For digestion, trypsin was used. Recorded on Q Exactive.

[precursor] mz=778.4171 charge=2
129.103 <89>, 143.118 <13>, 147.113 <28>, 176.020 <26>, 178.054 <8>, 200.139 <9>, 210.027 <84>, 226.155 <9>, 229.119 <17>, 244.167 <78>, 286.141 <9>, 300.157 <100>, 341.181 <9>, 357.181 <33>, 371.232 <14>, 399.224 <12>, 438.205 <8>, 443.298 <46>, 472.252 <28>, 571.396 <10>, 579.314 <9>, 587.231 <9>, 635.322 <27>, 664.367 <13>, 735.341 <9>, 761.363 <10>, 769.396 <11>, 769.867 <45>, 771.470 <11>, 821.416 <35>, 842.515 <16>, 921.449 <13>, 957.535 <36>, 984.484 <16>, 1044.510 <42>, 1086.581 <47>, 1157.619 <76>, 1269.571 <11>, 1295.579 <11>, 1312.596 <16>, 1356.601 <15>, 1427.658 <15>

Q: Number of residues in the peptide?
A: A total of 15 residues.

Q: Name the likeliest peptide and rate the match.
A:
* IDAVAEDAAEKPAKK (prob. 99%)

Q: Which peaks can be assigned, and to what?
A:
147.113 y1
443.298 y4
571.396 y5
771.470 y7
842.515 y8
957.535 y9
1086.581 y10
1157.619 y11
579.314 y11++
664.367 y13++
229.119 b2
300.157 b3
399.224 b4
129.103 y1-H2O
371.232 a4
286.141 int(DAV)
Probably mixed in: KASGNNYSVYNNPK/2 at m/z 778.38, with b2 200.139, y2 244.167, y4 472.252, b7 735.341, y7 821.416, b9 921.449, y8 984.484, b12 1312.596, y13 1427.658